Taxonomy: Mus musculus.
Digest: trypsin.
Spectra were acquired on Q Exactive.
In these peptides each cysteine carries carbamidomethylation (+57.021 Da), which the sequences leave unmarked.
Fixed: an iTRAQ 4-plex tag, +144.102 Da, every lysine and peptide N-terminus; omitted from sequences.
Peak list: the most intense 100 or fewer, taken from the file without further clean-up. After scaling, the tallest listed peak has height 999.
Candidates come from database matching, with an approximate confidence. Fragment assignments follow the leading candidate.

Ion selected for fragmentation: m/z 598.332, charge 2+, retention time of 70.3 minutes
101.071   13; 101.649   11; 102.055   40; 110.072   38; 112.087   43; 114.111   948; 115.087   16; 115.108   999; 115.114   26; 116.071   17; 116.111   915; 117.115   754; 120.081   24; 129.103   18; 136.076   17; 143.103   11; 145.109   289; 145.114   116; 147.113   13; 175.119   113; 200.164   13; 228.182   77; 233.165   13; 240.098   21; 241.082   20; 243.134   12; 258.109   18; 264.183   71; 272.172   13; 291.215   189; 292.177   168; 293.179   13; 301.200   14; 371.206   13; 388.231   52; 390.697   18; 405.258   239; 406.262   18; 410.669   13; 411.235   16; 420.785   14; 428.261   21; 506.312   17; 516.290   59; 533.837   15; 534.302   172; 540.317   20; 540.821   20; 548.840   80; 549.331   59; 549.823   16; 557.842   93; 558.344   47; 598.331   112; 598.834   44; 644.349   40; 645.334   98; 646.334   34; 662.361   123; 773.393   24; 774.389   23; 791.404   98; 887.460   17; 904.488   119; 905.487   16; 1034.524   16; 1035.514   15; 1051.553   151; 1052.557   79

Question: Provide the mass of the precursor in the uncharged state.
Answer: The calculation (m/z − 1.00728) × 2 returns 1194.649 Da.

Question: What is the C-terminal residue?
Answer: Lysine, written K.

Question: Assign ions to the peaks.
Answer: y1 at 291.215 | y4 at 662.361 | y5 at 791.404 | y6 at 904.488 | b1 at 292.177 | b2 at 405.258 | b3 at 534.302 | y4-H2O at 644.349 | y4-NH3 at 645.334 | y5-H2O at 773.393 | y6-NH3 at 887.460 | b3-H2O at 516.290 | a1 at 264.183 | a3 at 506.312 | p 2+ at 598.331 | QE-H2O internal at 240.098 | IE internal at 243.134 | QE internal at 258.109 | Q immonium at 101.071 | E immonium at 102.055 | F immonium at 120.081 | tag ion at 145.109 | tag reporter at 114.111 | tag reporter at 115.108 | tag reporter at 115.114 | tag reporter at 116.111 | tag reporter at 117.115 | b1 13C at 293.179 | b2 13C at 406.262 | p 2+ 13C at 598.834 | y4-NH3 13C at 646.334 | y5-H2O 13C at 774.389 | y6 13C at 905.487

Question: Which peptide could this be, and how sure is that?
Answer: FIENQEK
Posterior probability: 95%
Other candidates: none close